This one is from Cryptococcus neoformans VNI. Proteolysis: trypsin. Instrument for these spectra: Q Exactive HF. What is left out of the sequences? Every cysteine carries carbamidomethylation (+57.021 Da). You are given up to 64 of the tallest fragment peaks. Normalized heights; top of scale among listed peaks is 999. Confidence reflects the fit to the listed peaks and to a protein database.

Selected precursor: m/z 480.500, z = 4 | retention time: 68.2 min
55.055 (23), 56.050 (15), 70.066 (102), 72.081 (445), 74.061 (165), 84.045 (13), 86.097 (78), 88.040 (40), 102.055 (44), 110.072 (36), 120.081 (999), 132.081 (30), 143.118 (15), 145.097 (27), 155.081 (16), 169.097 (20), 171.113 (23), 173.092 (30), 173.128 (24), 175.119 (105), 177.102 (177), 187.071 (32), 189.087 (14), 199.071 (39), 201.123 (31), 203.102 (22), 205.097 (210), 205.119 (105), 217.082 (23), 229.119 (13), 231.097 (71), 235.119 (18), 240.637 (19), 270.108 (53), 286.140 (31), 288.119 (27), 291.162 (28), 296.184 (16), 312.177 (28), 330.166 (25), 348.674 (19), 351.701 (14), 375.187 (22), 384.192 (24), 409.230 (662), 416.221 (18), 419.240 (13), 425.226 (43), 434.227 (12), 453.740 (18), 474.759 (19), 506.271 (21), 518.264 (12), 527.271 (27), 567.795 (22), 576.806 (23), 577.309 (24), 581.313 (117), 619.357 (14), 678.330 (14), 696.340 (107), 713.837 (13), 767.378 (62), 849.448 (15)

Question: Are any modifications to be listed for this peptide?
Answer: No, there is none to report.

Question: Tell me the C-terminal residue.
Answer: Arginine, i.e. R.

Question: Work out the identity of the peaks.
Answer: 175.119 y1+ +R; 312.177 y2+ +H; 409.230 y3+ +P; 205.119 y3++; 240.637 y4++ +A; 581.313 y5+ +T; 291.162 y5++; 696.340 y6+ +D; 348.674 y6++; 767.378 y7+ +A; 384.192 y7++; 205.097 b2+ +FG; 527.271 b10++; 576.806 b11++ +V; 678.330 y6-H2O+; 375.187 y7-H2O++; 453.740 b9-H2O++; 518.264 b10-H2O++; 567.795 b11-H2O++; 177.102 a2+; 143.118 internal VA-CO; 145.097 internal TA-CO; 155.081 internal GP; 169.097 internal PA; 171.113 internal VA; 173.092 internal TA; 173.128 internal SI-CO; 187.071 internal AD; 189.087 internal DT-CO; 199.071 internal DT-H2O; 201.123 internal SI; 203.102 internal TE-CO; 217.082 internal DT; 229.119 internal EV; 231.097 internal TE; 235.119 internal PH; 270.108 internal ADT-H2O; 286.140 internal VAD; 288.119 internal ADT; 330.166 internal TEV; 419.240 internal PALH; 506.271 internal PALHS; 619.357 internal PALHSI; 70.066 P immonium; 72.081 V immonium; 74.061 T immonium; 84.045 E-H2O immonium; 86.097 L/I immonium; 88.040 D immonium; 102.055 E immonium; 110.072 H immonium; 120.081 F immonium; 577.309 b11++ iso1

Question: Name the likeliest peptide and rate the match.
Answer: FGPALHSITEVADTAPHR
Probability correct: 99%
Other candidates: none

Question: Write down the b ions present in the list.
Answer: b2, b10 and b11.

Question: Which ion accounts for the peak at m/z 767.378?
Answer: The peak at m/z 767.378 is assigned to y7+, which represents the last 7 residues (ADTAPHR), charge 1+.

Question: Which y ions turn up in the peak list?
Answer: y1, y2, y3, y4, y5, y6 and y7.